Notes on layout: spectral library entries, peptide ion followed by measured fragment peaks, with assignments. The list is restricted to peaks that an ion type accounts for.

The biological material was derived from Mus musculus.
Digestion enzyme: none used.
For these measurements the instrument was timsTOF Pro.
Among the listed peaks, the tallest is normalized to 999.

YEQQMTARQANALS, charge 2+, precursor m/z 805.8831
549.227[62] <b4> / 687.799[79] <b12-18^2+> / 759.406[85] <y7> / 830.441[111] <y8> / 931.494[252] <y9> / 1062.538[258] <y10> / 1118.487[68] <b9-18> / 1136.499[96] <b9> / 1190.586[124] <y11> / 1207.548[304] <b10> /
1300.637[136] <y12-18> / 1303.582[164] <b11-18> / 1321.597[423] <b11> / 1364.637[174] <a12> / 1375.591[160] <b12-17> / 1392.631[999] <b12> / 1505.696[121] <b13>
P(correct): 99%

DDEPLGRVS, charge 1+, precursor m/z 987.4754
611.345[39] <y6-17> / 628.376[424] <y6> / 739.395[79] <y7-18> / 757.414[999] <y7> / 783.361[42] <b7> / 872.441[258] <y8> / 882.423[37] <b8> / 969.448[177] <parent-18>
P(correct): 99%

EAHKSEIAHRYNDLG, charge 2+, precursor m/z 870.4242
466.245[15] <b4> / 737.352[17] <y6> / 874.411[25] <y7> / 945.446[32] <y8> / 1058.527[13] <y9> / 1159.577[15] <b10> / 1274.604[39] <y11> / 1402.696[15] <y12> / 1539.765[23] <y13> / 1551.711[45] <b13> /
1664.807[25] <b14> / 1739.837[999] <parent>
P(correct): 99%